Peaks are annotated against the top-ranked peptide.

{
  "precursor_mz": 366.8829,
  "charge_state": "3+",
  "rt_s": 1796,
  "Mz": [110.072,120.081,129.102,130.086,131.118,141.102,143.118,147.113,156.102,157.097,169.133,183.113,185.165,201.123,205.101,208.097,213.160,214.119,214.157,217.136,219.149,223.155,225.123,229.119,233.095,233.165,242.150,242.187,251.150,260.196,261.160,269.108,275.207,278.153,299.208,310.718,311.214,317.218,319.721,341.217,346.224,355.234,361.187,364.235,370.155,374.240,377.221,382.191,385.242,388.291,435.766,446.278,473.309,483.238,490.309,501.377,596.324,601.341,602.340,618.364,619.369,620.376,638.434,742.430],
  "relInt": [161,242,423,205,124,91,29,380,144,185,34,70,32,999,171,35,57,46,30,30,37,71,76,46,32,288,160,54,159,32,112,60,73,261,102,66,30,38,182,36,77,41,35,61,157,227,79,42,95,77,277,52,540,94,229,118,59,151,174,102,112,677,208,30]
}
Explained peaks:
110.072  imm. H
129.102  y1-H2O
130.086  y1-NH3
147.113  y1
201.123  a2
229.119  b2
275.207  y2
319.721  y5²⁺
364.235  int. HLL
370.155  int. TMH
382.191  int. MHL
385.242  y6²⁺
388.291  y3
435.766  y7²⁺
483.238  int. ITMH
501.377  y4
638.434  y5
Ranking: {"N(deam)ITMHLLKK": "99%"}
Modifications: deamidation on N1; Theoretical neutral mass: 1097.6267 Da; Intensity explained: 39%; Organism: Homo sapiens; Residues the ladder does not order: N1-I2

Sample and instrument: The sample analysed here came from Homo sapiens. The protease used was trypsin. Fragmented using HCD.